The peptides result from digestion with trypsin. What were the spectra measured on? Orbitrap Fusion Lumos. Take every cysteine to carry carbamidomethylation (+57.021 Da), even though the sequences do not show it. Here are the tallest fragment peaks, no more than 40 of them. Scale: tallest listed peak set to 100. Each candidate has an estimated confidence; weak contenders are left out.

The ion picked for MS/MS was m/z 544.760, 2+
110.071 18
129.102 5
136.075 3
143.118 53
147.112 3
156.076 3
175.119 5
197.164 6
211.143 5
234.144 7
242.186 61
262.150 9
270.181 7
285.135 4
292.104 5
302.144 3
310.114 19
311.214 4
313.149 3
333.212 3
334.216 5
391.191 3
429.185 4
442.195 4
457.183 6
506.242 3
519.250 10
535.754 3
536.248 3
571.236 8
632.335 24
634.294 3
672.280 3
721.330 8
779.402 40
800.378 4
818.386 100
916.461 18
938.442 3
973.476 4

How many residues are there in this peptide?
Residues: 9.

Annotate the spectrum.
175.119 (y1), 262.150 (y2), 391.191 (y3), 519.250 (y4), 632.335 (y5), 779.402 (y6), 916.461 (y7), 973.476 (y8), 310.114 (b3), 457.183 (b4), 292.104 (b3-H2O), 429.185 (a4), 535.754 (prec-H2O^2+), 536.248 (prec-NH3^2+), 110.071 (H immonium)

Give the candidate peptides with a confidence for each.
* DGHFLQESR (0.99)

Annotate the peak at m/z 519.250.
The ion at m/z 519.250 is y4, corresponding to the last 4 residues (QESR), charge 1+.

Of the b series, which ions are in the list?
b3 and b4.

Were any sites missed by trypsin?
Count: 0.

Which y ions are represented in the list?
y1, y2, y3, y4, y5, y6, y7 and y8.